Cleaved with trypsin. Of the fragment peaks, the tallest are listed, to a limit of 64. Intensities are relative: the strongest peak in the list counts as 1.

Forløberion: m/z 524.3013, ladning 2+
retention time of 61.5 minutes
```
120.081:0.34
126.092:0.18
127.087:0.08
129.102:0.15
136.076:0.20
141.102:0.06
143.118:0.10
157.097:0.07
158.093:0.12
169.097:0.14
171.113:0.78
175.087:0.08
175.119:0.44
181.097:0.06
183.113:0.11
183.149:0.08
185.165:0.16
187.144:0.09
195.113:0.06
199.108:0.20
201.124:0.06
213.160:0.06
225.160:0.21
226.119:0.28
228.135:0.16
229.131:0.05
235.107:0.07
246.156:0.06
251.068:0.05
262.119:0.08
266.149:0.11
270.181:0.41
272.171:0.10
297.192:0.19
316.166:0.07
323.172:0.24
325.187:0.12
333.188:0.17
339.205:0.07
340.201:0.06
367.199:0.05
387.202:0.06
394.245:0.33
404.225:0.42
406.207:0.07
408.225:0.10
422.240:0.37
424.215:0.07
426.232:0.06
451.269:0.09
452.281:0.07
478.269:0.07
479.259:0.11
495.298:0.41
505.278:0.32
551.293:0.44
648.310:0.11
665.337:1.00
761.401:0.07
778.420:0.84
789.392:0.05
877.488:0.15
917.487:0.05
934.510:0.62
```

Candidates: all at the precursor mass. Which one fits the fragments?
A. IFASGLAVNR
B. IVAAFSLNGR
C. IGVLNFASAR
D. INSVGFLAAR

Answer: C

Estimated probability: 99%
Peak identities:
* 120.081 = imm F
* 129.102 = int(GV-CO)
* 143.118 = a2
* 157.097 = int(GV)
* 158.093 = y1-NH3
* 171.113 = b2
* 175.119 = y1
* 185.165 = int(VL-CO)
* 213.160 = int(VL)
* 228.135 = int(LN)
* 229.131 = y2-NH3
* 246.156 = y2
* 262.119 = int(NF)
* 270.181 = b3
* 333.188 = y3
* 387.202 = y4-NH3
* 404.225 = y4
* 551.293 = y5
* 648.310 = y6-NH3
* 665.337 = y6
* 761.401 = y7-NH3
* 778.420 = y7
* 877.488 = y8
* 917.487 = y9-NH3
* 934.510 = y9